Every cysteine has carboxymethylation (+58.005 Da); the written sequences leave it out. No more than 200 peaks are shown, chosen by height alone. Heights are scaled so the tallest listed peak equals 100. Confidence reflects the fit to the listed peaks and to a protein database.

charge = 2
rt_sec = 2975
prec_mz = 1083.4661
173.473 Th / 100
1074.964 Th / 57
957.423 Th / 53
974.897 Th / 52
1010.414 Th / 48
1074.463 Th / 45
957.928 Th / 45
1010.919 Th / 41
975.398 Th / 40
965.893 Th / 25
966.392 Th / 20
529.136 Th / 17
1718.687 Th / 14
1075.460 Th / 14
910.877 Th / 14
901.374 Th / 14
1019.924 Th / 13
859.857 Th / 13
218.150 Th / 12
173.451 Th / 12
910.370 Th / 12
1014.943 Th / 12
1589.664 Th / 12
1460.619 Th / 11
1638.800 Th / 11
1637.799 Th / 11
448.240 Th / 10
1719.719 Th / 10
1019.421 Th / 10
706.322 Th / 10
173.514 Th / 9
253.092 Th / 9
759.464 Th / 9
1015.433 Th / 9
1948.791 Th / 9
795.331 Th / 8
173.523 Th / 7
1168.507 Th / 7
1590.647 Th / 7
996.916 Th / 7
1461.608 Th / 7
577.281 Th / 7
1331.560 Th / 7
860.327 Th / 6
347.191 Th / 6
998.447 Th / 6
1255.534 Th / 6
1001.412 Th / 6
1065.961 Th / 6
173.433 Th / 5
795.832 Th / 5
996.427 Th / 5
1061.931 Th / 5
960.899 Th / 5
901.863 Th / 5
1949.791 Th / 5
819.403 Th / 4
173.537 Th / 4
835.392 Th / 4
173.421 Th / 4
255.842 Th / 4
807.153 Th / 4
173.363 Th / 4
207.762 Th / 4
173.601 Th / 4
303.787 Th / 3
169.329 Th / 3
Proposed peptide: HDCDLLREQYEEETEAK
Confidence: high, 99%
Other contenders: -
Mods: only the fixed ones
Monoisotopic mass: 2164.9219 Da
Intensity explained: 72%
Backbone bonds with an ion: 12 of 16
Residues the ladder does not order: C3-D4, L5-R7, E8-Q9
Peak labels: 218.150 y2, 253.092 b2, 347.191 y3, 448.240 y4, 529.136 b4, 577.281 y5, 706.322 y6, 795.331 b12 2+, 795.832 b12 2+ iso1, 819.403 y13 2+, 859.857 b13 2+, 901.374 b14-H2O 2+, 901.863 b14-NH3 2+, 910.370 b14 2+, 910.877 b14 2+ iso1, 957.423 y15 2+, 957.928 y15 2+ iso1, 965.893 b15-H2O 2+, 966.392 b15-H2O 2+ iso1, 974.897 b15 2+, 975.398 b15 2+ iso1, 998.447 y8, 1001.412 b16-H2O 2+, 1010.414 b16 2+, 1010.919 b16 2+ iso1, 1014.943 y16 2+, 1074.463 prec-H2O 2+, 1074.964 prec-H2O 2+ iso1, 1075.460 prec-H2O 2+ iso2, 1168.507 b9, 1255.534 y10, 1331.560 b10, 1460.619 b11, 1589.664 b12, 1637.799 y13, 1638.800 y13 iso1, 1718.687 b13, 1948.791 b15, 1949.791 b15 iso1

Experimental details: The sample derives from Sus scrofa. Experimental condition: material: vocal fold; treatment: native (not decellularized). The proteins were cleaved with trypsin. The peptides were measured on Orbitrap Fusion.